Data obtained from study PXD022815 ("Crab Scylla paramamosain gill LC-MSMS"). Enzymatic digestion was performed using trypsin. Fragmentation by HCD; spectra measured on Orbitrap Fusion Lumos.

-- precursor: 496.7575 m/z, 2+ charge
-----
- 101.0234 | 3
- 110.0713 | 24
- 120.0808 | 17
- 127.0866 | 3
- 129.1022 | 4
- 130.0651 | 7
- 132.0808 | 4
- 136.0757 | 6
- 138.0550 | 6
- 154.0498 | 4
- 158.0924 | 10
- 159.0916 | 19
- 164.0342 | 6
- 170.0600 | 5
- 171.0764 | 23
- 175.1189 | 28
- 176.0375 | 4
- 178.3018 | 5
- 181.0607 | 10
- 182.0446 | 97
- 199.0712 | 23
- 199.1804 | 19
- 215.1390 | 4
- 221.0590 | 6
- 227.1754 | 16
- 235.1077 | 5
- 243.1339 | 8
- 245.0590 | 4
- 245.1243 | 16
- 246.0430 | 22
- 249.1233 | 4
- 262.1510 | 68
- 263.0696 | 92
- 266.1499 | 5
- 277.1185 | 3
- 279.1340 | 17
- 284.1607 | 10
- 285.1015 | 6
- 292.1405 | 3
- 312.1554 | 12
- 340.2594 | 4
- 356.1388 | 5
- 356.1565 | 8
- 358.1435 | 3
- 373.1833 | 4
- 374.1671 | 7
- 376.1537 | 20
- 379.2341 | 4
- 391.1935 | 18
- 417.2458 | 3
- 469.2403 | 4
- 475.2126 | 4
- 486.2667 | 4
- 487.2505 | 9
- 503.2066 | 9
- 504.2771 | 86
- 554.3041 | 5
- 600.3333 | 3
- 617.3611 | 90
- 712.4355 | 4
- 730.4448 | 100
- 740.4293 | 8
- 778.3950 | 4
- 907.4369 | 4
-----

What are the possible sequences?
1. DM(+15.99)LILESR (very high, 99%)

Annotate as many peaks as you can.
{"y1-NH3": 158.09, "y1": 175.12, "b2-CH4SO": 199.07, "internal LI-CO": 199.18, "internal LE-CO": 215.14, "internal LI": 227.18, "internal LE": 243.13, "b2-H2O": 245.06, "y2-NH3": 245.12, "y2": 262.15, "b2": 263.07, "b3-CH4SO": 312.16, "internal LIL": 340.26, "b3-H2O": 358.14, "y3-H2O": 373.18, "y3-NH3": 374.17, "b3": 376.15, "y3": 391.19, "y4-H2O": 486.27, "y4-NH3": 487.25, "y4": 504.28, "y5-NH3": 600.33, "y5": 617.36, "y6-H2O": 712.44, "y6": 730.44}

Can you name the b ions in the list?
b2 and b3.